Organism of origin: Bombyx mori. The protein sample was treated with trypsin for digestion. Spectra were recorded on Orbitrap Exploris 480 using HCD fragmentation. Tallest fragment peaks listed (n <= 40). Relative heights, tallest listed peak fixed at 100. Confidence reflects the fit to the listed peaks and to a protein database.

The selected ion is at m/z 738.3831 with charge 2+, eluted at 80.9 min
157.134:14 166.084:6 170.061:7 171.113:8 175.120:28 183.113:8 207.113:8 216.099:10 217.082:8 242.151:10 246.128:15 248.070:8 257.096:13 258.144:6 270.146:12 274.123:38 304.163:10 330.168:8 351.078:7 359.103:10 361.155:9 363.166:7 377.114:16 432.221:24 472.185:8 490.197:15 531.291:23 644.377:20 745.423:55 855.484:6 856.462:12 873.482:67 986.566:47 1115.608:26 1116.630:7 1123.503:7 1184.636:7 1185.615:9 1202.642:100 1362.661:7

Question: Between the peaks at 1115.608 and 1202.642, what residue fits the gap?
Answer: A residue mass of 87.032, that of serine (S), matches the observed gap of 87.034.

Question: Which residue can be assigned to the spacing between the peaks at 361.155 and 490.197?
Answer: The difference is 129.042, which corresponds to glutamate (E), residue mass 129.043.

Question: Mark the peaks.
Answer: 1202.642 [y10+], 873.482 [y7+], 745.423 [y6+], 986.566 [y8+], 274.123 [b2+], 175.120 [y1+], 1115.608 [y9+], 432.221 [y3+], 531.291 [y4+], 644.377 [y5+], 377.114 [internal-C[Carbamidomethyl]SE], 246.128 [a2+], 490.197 [b4+], 856.462 [y7-NH3+], 359.103 [internal-C[Carbamidomethyl]SE-H2O], 304.163 [y2+], 242.151 [internal-LQ], 1185.615 [y10-NH3+], 361.155 [b3+], 330.168 [internal-SEL], 472.185 [b4-H2O+], 248.070 [internal-C[Carbamidomethyl]S], 217.082 [internal-SE], 1362.661 [y11+], 1184.636 [y10-H2O+]

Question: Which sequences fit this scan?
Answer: LC[Carbamidomethyl]SELQTLVQER
Certainty: 0.99

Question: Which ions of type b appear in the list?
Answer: b2, b3 and b4.